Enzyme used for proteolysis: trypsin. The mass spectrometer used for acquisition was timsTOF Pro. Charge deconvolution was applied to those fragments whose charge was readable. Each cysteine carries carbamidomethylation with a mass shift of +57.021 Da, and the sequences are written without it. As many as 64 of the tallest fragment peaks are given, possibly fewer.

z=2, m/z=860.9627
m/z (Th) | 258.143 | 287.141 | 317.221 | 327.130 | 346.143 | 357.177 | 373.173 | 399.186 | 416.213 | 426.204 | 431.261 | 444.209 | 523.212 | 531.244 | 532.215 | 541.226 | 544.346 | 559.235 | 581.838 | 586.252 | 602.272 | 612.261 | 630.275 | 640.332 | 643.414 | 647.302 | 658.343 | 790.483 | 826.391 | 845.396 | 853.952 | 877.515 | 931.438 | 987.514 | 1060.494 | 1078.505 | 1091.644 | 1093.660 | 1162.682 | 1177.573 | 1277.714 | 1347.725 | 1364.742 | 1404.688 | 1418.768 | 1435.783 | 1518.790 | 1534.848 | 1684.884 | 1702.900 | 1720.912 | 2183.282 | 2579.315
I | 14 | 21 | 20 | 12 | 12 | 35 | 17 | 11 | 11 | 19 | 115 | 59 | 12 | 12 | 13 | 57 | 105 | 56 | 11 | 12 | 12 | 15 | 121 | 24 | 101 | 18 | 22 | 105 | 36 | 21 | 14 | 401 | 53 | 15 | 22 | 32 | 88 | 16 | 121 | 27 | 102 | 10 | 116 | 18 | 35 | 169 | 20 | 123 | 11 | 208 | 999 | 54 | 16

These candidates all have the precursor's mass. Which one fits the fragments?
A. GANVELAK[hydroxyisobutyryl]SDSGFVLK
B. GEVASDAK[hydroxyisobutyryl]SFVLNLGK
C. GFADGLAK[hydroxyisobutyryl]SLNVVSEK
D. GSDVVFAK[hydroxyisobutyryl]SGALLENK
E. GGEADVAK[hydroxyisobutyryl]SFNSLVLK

(B)

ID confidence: 90%
Peaks accounted for: 1720.912 -> p | 877.515 -> y8 | 1435.783 -> y13 | 1534.848 -> y14 | 630.275 -> b7 | 1162.682 -> y10 | 1364.742 -> y12 | 431.261 -> y4 | 790.483 -> y7 | 544.346 -> y5 | 1277.714 -> y11 | 643.414 -> y6 | 1091.644 -> y9 | 444.209 -> b5 | 541.226 -> b6-H2O | 559.235 -> b6 | 931.438 -> b9 | 826.391 -> b8-H2O | 357.177 -> b4 | 1078.505 -> b10 | 1177.573 -> b11 | 1060.494 -> b10-H2O | 317.221 -> y3 | 1404.688 -> b13 | 373.173 -> int VASD | 612.261 -> b7-H2O | 258.143 -> a3 | 531.244 -> b10-NH3 2+ | 416.213 -> a5 | 1347.725 -> y12-NH3